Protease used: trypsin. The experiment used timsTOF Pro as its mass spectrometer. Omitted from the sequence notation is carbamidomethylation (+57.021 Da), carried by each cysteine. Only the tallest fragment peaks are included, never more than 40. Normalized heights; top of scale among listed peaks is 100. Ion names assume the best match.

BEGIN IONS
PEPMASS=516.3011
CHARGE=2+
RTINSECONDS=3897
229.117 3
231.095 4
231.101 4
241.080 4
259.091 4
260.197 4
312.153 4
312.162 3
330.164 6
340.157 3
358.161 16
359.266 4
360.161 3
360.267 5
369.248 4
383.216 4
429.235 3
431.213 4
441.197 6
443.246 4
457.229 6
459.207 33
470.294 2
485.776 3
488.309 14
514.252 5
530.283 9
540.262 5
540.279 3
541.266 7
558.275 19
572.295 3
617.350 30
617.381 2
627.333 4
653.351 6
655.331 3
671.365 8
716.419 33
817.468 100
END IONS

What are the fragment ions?
  260.197 y2 +LK
  359.266 y3 +V
  488.309 y4 +E
  617.350 y5 +E
  716.419 y6 +V
  817.468 y7 +T
  470.294 y4-H2O
  655.331 b6-H2O
  229.117 internal VE
  241.080 internal EE-H2O
  259.091 internal EE
  330.164 internal TVE
  358.161 internal VEE
  457.229 internal VEEV
  459.207 internal TVEE

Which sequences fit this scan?
TITVEEVLK (almost certain)

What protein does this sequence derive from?
Probable cytochrome b5 2 (oca8, Q9USM6), residues 5 to 13.

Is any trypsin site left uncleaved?
There are none.

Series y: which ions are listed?
y2, y3, y4, y5, y6 and y7.